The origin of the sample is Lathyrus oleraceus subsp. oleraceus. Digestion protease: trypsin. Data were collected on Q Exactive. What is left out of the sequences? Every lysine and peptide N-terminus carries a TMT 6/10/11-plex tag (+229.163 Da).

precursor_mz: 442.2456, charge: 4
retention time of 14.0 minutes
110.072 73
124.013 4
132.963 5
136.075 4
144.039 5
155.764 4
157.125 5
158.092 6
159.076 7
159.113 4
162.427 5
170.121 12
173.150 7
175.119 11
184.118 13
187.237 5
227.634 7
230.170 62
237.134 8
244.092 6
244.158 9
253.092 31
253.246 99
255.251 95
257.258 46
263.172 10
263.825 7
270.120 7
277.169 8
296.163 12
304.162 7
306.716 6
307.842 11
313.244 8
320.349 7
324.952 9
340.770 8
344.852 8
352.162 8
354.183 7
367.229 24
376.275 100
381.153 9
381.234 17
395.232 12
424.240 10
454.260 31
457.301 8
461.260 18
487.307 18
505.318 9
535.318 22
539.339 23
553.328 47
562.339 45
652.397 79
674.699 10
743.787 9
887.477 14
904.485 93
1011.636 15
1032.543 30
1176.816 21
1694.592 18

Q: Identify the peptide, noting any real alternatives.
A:
1. HSVVHDQATGEK: 99%

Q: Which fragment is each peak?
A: immonium H at 110.072, int(TG) at 159.076, b1^2 at 184.118, b2^2 at 227.634, intact tag at 230.170, int(VH) at 237.134, int(DQ) at 244.092, y2-H2O^2 at 244.158, int(HD) at 253.092, b5^3 at 263.825, b3^2 at 277.169, b7^3 at 344.852, int(VHD) at 352.162, b1 at 367.229, y1 at 376.275, int(HDQ) at 381.153, b5^2 at 395.232, b2 at 454.260, y2-H2O at 487.307, y2 at 505.318, b3-H2O at 535.318, b3 at 553.328, y3 at 562.339, b4 at 652.397, b6 at 904.485, b7 at 1032.543

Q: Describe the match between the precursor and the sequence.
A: The expected m/z is 442.2454, making the error +0.5 ppm.

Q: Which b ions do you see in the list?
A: b1, b2, b3, b4, b5, b6 and b7.